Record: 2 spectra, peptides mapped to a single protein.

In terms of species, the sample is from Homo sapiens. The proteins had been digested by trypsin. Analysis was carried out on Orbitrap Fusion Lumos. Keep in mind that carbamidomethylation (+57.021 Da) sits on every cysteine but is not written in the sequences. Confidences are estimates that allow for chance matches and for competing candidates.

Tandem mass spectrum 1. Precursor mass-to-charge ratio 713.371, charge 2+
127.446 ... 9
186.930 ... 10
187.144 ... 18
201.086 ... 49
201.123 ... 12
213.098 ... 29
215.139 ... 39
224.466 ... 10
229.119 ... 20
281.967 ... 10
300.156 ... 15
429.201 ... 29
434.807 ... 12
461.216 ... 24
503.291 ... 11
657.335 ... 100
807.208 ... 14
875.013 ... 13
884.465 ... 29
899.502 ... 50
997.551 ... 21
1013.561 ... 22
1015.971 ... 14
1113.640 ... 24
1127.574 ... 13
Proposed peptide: AEVEINIPVTFHG
Confidence in the match: 99%
Close rivals: n/a
Ion assignments: 213.098 = y2; 461.216 = y4; 657.335 = y6; 884.465 = y8; 997.551 = y9; 201.086 = b2; 300.156 = b3; 429.201 = b4; 201.123 = int(VT); 229.119 = int(EV)

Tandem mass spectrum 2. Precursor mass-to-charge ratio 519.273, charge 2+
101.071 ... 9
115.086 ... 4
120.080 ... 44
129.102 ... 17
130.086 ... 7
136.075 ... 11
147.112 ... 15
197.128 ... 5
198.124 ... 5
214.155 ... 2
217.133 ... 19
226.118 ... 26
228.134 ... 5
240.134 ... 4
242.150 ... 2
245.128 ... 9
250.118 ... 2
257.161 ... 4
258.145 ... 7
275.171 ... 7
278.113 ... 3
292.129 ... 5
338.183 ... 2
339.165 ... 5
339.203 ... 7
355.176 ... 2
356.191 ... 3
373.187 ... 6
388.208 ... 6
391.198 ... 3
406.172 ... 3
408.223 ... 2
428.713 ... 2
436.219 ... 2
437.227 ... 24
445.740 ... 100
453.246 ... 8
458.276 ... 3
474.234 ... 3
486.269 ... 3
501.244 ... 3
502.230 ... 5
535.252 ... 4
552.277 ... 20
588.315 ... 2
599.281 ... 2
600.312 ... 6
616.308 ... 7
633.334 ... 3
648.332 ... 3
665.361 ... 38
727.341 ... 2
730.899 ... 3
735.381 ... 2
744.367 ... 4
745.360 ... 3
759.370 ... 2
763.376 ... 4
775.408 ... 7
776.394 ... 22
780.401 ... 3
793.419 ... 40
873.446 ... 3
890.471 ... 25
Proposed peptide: FPQINYQK
Confidence in the match: 99%
Close rivals: n/a
Ion assignments: 147.112 = y1; 275.171 = y2; 552.277 = y4; 665.361 = y5; 793.419 = y6; 890.471 = y7; 445.740 = y7(2+); 245.128 = b2; 373.187 = b3; 486.269 = b4; 600.312 = b5; 763.376 = b6; 129.102 = y1-H2O; 130.086 = y1-NH3; 257.161 = y2-H2O; 258.145 = y2-NH3; 535.252 = y4-NH3; 648.332 = y5-NH3; 776.394 = y6-NH3; 873.446 = y7-NH3; 437.227 = y7-NH3(2+); 355.176 = b3-H2O; 745.360 = b6-H2O; 217.133 = a2; 458.276 = a4; 735.381 = a6; 198.124 = int(PQ-CO); 214.155 = int(QI-CO); 226.118 = int(PQ); 228.134 = int(IN); 242.150 = int(QI); 250.118 = int(NY-CO); 278.113 = int(NY); 292.129 = int(YQ); 339.203 = int(PQI); 356.191 = int(QIN); 391.198 = int(INY); 406.172 = int(NYQ); 453.246 = int(PQIN); 616.308 = int(PQINY); 744.367 = int(PQINYQ); 101.071 = immonium Q; 120.080 = immonium F; 136.075 = immonium Y

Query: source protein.
Retinoid isomerohydrolase (RPE65, Q16518).

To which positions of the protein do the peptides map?
FPQINYQK (418-425), AEVEINIPVTFHG (516-528).

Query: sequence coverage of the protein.
The sequence coverage is 21 of 533 residues, equal to 4%.